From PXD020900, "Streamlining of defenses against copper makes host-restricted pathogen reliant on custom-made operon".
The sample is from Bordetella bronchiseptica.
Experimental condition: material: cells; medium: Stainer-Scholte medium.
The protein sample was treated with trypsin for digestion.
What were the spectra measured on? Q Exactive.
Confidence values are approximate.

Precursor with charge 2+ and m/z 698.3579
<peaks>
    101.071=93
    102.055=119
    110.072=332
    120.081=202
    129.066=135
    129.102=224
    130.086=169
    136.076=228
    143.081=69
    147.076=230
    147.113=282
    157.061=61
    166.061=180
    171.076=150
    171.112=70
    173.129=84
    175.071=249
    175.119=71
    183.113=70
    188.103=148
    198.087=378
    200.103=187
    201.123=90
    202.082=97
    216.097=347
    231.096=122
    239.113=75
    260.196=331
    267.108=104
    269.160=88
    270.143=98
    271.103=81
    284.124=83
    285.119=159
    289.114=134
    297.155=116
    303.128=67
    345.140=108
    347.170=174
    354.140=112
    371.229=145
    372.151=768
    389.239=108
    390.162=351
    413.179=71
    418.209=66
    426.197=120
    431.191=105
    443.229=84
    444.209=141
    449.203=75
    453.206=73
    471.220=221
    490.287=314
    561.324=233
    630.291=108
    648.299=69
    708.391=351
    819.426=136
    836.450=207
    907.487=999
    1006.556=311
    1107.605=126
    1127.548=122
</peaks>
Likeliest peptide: SSNTVAQFATELK - 99%
Mods: none
Formula: C60H98N16O22
Precursor mass error: -2.1 ppm
Explained intensity: 75%
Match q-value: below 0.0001
Species: Bordetella bronchiseptica
Order not fixed by the main ion series: none
Assigned peaks:
147.113 y1
260.196 y2
389.239 y3
490.287 y4
561.324 y5
708.391 y6
836.450 y7
907.487 y8
1006.556 y9
1107.605 y10
175.071 b2
289.114 b3
390.162 b4
129.102 y1-H2O
130.086 y1-NH3
371.229 y3-H2O
819.426 y7-NH3
157.061 b2-H2O
271.103 b3-H2O
372.151 b4-H2O
471.220 b5-H2O
147.076 a2
171.112 int(VA)
173.129 int(TV-CO)
183.113 int(TV-H2O)
188.103 int(NT-CO)
198.087 int(NT-H2O)
200.103 int(AQ)
201.123 int(TV)
202.082 int(SN)
216.097 int(NT)
231.096 int(TE)
285.119 int(SNT-H2O)
303.128 int(SNT)
347.170 int(AQF)
418.209 int(AQFA)
449.203 int(FATE)
101.071 imm(Q)
102.055 imm(E)
120.081 imm(F)